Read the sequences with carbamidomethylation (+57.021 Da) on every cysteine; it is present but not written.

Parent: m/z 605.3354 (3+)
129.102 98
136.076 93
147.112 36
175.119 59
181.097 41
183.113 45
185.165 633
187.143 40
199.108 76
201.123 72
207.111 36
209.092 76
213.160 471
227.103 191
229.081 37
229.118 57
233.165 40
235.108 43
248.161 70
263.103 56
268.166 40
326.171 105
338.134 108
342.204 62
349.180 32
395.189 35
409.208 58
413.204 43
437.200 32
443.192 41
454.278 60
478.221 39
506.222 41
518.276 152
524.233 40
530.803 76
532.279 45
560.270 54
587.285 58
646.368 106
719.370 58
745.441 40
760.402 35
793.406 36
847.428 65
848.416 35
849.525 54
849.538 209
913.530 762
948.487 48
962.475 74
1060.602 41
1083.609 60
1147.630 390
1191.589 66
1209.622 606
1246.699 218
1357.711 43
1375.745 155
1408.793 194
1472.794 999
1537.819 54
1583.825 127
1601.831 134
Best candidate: LVEPEVSFPAVKPVM(ox)R
Est. probability: 99%
Modifications: oxidation on M15 | Formula: C83H136N20O23S | Calculated mass: 1812.9808 Da | Precursor mass error: +2.0 ppm | Share of listed intensity explained: 68% | Bonds covered: 11 of 15 | Measured neutral mass: 1812.984 Da | Order not fixed by the main ion series: L1-V2, P9-A10, P13-M15
Ion assignments:
mz,ion
175.12,y1
518.28,y4
646.37,y5
745.44,y6
913.53,y8
1060.60,y9
530.80,y9^2
1147.63,y10
1246.70,y11
1375.75,y12
1472.79,y13
1601.83,y14
213.16,b2
342.20,b3
454.28,y4-CH4SO
1408.79,y13-CH4SO
1583.83,y14-H2O
185.17,a2
199.11,internal-EP-CO
201.12,internal-VE-CO
207.11,internal-SF-CO
209.09,internal-EP-H2O
227.10,internal-EP
229.12,internal-VE
235.11,internal-SF
268.17,internal-PAV
326.17,internal-VEP
413.20,internal-PEVS
560.27,internal-PEVSF

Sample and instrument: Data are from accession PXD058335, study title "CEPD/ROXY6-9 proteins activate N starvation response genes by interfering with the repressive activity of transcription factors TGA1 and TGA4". Sample organism: Arabidopsis thaliana. Enzyme: trypsin. Acquired on Q Exactive HF. Fragments with a clear isotope pattern were recalculated as singly charged ions.